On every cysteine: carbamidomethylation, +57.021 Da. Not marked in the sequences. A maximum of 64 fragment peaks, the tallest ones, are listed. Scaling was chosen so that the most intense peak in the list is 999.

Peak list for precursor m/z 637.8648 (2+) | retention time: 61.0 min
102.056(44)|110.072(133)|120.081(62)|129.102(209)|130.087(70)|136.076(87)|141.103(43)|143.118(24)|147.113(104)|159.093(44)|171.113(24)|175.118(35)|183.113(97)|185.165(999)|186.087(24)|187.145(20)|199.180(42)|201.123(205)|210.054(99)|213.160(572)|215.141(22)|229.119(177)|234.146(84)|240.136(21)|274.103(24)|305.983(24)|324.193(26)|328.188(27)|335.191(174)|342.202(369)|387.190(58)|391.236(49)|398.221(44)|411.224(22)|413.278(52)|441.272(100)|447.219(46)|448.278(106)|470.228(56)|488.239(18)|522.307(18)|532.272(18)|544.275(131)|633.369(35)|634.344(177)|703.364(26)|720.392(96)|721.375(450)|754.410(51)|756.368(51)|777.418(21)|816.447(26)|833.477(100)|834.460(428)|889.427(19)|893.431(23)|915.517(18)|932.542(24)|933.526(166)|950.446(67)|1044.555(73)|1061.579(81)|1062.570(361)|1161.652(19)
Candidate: LVEVISGQ[+0.9840]LTSK
Probability: 98%
Other possibilities: none found
Molecular formula: C56H99N13O20; Calculated mass: 1273.7129 Da; Share of listed intensity explained: 76%; Species: Clostridioides difficile
What each peak is:
102.056  imm. E
129.102  y1-H2O
130.087  y1-NH3
147.113  y1
183.113  int. IS-H2O
185.165  a2
187.145  int. LT-CO
201.123  int. IS
213.160  b2
215.141  int. LT
229.119  int. VE
234.146  y2
274.103  int. SGQ[+0.9840]
324.193  b3-H2O
328.188  int. VEV
335.191  y3
342.202  b3
387.190  int. ISGQ[+0.9840]
413.278  a4
441.272  b4
448.278  y4
634.344  y6
703.364  y7-H2O
721.375  y7
816.447  y8-H2O
834.460  y8
915.517  y9-H2O
933.526  y9
1044.555  y10-H2O
1062.570  y10

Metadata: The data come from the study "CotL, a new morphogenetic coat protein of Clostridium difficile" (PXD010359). The sample derives from Clostridioides difficile 630. Experimental condition: strain: 630; material: spores; extract: total spore proteins, urea 8 M. The proteins were cleaved with trypsin. Precursors were fragmented using HCD; instrument: Q Exactive HF.